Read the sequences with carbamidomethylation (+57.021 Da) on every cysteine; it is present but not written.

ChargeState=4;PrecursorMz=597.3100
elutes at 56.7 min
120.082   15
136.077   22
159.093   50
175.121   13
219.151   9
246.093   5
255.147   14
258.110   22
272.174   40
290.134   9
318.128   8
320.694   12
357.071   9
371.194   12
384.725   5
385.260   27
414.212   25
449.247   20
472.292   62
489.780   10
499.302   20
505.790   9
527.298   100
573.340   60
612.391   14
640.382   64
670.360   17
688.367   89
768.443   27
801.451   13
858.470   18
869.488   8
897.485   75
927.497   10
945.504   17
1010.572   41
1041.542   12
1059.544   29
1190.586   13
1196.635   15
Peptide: REQIIQEIWMNSGLDTSLPR (prob. 0.99)
Mods: none | Theoretical neutral mass: 2385.2111 Da | Precursor mass error: -0.1 ppm | Explained intensity: 92% | Bonds covered: 17 of 19 | Taxon: Homo sapiens | Observed mass: 2385.211 Da | Order taken from the database: R1-Q3
Peaks accounted for: imm(W) 159.093 | y1 175.121 | int(MN) 246.093 | y2-NH3 255.147 | int(EQ) 258.110 | y2 272.174 | int(WM-CO) 290.134 | int(WM) 318.128 | b5 2+ 320.694 | int(EQI) 371.194 | b6 2+ 384.725 | y3 385.260 | b3 414.212 | b7 2+ 449.247 | y4 472.292 | a4 499.302 | b8 2+ 505.790 | b4 527.298 | y5 573.340 | a5 612.391 | b5 640.382 | y6-H2O 670.360 | y6 688.367 | b6 768.443 | y7 801.451 | y8 858.470 | a7 869.488 | b7 897.485 | y9-H2O 927.497 | y9 945.504 | b8 1010.572 | y10-H2O 1041.542 | y10 1059.544 | y11 1190.586

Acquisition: This sample is of Homo sapiens origin. Proteolysis was carried out with trypsin. Fragmentation used: HCD.